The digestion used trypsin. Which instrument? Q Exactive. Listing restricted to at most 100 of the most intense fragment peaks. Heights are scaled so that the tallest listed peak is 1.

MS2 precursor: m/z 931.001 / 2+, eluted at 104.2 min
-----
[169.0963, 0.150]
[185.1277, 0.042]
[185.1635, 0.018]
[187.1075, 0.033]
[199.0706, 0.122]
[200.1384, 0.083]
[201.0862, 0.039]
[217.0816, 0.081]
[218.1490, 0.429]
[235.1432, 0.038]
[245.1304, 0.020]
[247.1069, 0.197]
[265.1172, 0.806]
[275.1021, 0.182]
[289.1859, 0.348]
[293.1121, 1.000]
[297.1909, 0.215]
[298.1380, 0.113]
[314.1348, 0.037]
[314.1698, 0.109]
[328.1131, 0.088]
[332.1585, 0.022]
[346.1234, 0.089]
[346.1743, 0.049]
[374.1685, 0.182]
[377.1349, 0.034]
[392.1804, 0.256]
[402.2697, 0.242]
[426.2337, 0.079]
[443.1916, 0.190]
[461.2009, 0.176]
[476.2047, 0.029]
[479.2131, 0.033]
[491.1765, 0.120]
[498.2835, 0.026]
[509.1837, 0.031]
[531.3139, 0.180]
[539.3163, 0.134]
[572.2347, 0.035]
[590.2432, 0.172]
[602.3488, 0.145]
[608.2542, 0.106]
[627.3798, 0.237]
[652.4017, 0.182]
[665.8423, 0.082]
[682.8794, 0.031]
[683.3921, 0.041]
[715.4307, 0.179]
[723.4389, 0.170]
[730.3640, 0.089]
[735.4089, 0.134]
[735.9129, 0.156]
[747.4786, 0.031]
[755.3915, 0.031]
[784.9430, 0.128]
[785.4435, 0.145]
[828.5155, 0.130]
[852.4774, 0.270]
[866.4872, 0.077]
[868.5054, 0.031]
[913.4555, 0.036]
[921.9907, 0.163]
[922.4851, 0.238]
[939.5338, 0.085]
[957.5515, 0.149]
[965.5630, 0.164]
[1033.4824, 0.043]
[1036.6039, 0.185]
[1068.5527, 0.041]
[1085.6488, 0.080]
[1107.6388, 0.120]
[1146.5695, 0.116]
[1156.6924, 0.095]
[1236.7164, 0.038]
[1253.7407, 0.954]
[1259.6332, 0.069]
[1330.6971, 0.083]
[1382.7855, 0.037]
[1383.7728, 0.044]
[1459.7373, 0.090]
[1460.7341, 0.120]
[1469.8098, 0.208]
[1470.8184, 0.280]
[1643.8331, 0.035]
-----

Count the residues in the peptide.
17 residues in total.

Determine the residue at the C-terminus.
Residue: lysine (K).

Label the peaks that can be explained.
y(2) +AK (218.1490), y(3) +A (289.1859), y(4) +L (402.2697), y(5) +E (531.3139), y(6) +A (602.3488), y(7) +L (715.4307), y(8) +L (828.5155), y(9) +Q(deam) (957.5515), y(10) +K (1085.6488), y(11) +A (1156.6924), y(12) +P (1253.7407), y(12)^2+ (627.3798), y(13) +E (1382.7855), y(14) +S (1469.8098), y(14)^2+ (735.4089), y(15)^2+ +V (784.9430), y(16)^2+ +Y (866.4872), b(2) +EY (293.1121), b(3) +V (392.1804), b(4) +S (479.2131), b(5) +E (608.2542), b(9) (1033.4824), b(10) +L (1146.5695), b(11) +L (1259.6332), b(12) +A (1330.6971), b(12)^2+ (665.8423), b(13) +E (1459.7373), b(13)^2+ (730.3640), b(15) +LA (1643.8331), y(2)-H2O (200.1384), y(9)-H2O (939.5338), y(12)-NH3 (1236.7164), y(13)-H2O^2+ (682.8794), y(13)-NH3^2+ (683.3921), b(2)-H2O (275.1021), b(3)-H2O (374.1685), b(4)-H2O (461.2009), b(5)-H2O (590.2432), a(2) (265.1172), prec-H2O^2+ (921.9907), prec-NH3^2+ (922.4851), internal-PA (169.0963), internal-LA (185.1277), internal-VS (187.1075), internal-SE-H2O (199.0706), internal-AE (201.0862), internal-SE (217.0816), internal-PAK (297.1909), internal-EPA (298.1380), internal-SEP (314.1348), internal-LAE (314.1698), internal-EPAK (426.2337), internal-PAKQ(deam)L (539.3163), internal-PAKQ(deam)LL (652.4017), y(14)^2+ M+1 (735.9129), y(15)^2+ M+1 (785.4435), b(13) M+1 (1460.7341), y(14) M+1 (1470.8184)

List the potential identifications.
* EYVSEPAKQ(deam)LLAELAAK (99%)

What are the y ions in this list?
y2, y3, y4, y5, y6, y7, y8, y9, y10, y11, y12, y13, y14, y15 and y16.